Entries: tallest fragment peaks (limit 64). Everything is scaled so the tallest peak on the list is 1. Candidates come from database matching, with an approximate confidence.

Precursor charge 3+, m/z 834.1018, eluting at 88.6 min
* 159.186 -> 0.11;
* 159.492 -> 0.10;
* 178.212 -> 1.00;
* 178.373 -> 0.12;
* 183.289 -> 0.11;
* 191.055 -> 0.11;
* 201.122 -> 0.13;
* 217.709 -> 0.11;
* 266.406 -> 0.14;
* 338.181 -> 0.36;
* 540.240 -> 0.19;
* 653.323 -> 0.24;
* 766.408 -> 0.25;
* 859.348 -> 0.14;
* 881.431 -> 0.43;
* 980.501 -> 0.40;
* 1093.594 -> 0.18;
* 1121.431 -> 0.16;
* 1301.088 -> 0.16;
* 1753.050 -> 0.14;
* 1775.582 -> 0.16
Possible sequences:
#1 ALGISPDPIEATNQLVDLLSDYR: highly likely, 90%
PTMs: none | Chemical formula: C110H178N28O38 | Calculated mass: 2499.2857 Da | Error: -0.8 ppm | Intensity explained: 46% | Backbone bonds with an ion: 7 of 22 | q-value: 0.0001 | From protein: Diacylglycerol kinase catalytic region (MSMEI_1879, I7G5B6) | Position in protein: 104-126 | Protein's organism: Mycolicibacterium smegmatis
Peak annotations: {"int(IS)": 201.122, "y2+": 338.181, "y4+": 540.240, "y5+": 653.323, "y6+": 766.408, "y7+": 881.431, "y8+": 980.501, "y9+": 1093.594}

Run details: Origin (species): Mycolicibacterium smegmatis. The sample: material: cells; genotype: ApeB-FLAG; treatment: anhydrotetracycline induction; dose: 10 ng/mL anhydrotetracycline; time: stationary phase (24 h); medium: Middlebrook 7H9 with 0.2% glycerol and 0.05% Tween 80; extract: anti-FLAG immunoprecipitation eluate. Digest: trypsin. Instrument used: Orbitrap Fusion Lumos. Fragmentation used: HCD.